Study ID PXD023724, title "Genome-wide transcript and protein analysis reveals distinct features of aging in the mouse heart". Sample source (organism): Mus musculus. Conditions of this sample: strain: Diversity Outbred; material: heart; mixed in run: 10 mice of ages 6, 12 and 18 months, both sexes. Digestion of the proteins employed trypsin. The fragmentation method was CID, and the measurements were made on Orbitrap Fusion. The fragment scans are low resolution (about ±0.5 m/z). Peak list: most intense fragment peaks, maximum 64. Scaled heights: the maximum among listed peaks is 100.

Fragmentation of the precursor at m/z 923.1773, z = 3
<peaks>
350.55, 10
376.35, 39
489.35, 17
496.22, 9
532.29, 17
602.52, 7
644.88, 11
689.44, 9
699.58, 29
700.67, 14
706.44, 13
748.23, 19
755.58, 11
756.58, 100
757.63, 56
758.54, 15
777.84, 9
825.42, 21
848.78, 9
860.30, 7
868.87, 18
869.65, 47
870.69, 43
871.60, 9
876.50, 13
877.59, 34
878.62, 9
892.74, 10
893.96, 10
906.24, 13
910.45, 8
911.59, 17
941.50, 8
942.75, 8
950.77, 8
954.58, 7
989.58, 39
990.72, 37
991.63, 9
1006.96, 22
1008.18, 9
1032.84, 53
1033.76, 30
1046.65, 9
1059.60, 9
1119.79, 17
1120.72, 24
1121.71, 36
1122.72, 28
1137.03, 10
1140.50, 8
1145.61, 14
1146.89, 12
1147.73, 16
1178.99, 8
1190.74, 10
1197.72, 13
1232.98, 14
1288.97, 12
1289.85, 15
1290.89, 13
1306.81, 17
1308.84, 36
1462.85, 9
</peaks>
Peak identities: 376.35 -> y1 +K(tmt); 489.35 -> y2 +L; 602.52 -> y3 +I; 699.58 -> y4 +P; 350.55 -> y4²⁺; 756.58 -> y5 +G; 869.65 -> y6 +L; 1032.84 -> y7 +Y; 1232.98 -> y9 +SL; 532.29 -> b3 +(tmt)-AC(cam)A; 876.50 -> b7; 989.58 -> b8 +I; 1120.72 -> b9 +M; 1306.81 -> b11 +SV; 1140.50 -> b20²⁺; 644.88 -> b11-H2O²⁺; 700.67 -> y4 M+1; 757.63 -> y5 M+1; 1033.76 -> y7 M+1
Peptide call: (tmt)-AC(cam)ASTGVIMSVNN(deam)SLYLGPILK(tmt)
Estimated probability: 0.50
Next best: (tmt)-AC(cam)ASTGVIMSVN(deam)NSLYLGPILK(tmt), probability 0.40; (tmt)-AC(cam)ASTGVIMSVNNSLYLGPILK(tmt) selected as M+1, probability 0.05
Observed mass: 2766.510 Da